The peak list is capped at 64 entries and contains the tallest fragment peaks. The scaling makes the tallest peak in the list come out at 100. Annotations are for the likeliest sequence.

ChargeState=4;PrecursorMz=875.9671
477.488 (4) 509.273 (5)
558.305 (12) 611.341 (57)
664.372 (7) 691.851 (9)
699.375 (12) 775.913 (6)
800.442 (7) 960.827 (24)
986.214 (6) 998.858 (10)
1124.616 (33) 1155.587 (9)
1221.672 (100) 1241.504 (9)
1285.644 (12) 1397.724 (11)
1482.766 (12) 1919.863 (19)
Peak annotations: b4+ at 509.273, y4+ at 558.305, y10++ at 611.341, y6+ at 800.442, y9+ at 1124.616, y10+ at 1221.672, b23-H2O++ at 1285.644, y12+ at 1482.766
Best candidate: TLFFLSDDSTLRPVAIELTC(cam)PPNINKPQWK
Probability correct: 0.60
Neutral mass: 3499.839 Da

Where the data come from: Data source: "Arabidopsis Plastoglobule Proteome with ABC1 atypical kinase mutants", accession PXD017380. Source species: Arabidopsis thaliana. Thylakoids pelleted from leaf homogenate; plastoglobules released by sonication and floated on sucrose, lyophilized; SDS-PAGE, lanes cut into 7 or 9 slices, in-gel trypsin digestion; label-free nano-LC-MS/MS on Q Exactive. Experimental condition: strain: Col-0; time: 2.5 weeks growth; medium: soil, 16 hour photoperiod. Enzymatic digestion was performed using trypsin. Instrument of acquisition: Q Exactive.